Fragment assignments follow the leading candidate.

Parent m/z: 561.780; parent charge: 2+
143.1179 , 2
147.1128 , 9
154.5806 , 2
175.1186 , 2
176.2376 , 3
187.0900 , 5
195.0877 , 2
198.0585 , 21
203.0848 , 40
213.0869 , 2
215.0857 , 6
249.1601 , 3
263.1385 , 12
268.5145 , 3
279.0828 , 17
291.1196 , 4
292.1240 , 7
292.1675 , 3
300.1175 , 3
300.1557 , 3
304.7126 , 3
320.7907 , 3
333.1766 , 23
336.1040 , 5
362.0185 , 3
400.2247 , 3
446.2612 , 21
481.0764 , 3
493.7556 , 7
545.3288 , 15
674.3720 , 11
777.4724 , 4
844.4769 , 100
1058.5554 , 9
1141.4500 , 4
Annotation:
mz,ion
844.48,y8
333.18,y3
446.26,y4
279.08,b2
545.33,y5
674.37,y6
147.11,y1
215.09,b2-CH4SO
336.10,b3
300.16,int. GLE
Putative IDs:
#1 MM[Oxidation]GLEVLGEK | 0.50
#2 M[Oxidation]MGLEVLGEK | 0.45
Localization is not certain.
Taxon: Mus musculus
Observed mass: 1121.545 Da

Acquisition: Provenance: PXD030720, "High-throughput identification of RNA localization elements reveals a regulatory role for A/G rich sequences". In terms of species, the sample is from Mus musculus. Experimental condition: material: RNA pull-down eluate from differentiated neuronal cell lysate; extract: desthiobiotinylated RNA affinity purification. Protease: trypsin. Instrument of acquisition: Q Exactive HF. Where isotope peaks gave a fragment's charge, it was converted to its singly charged m/z.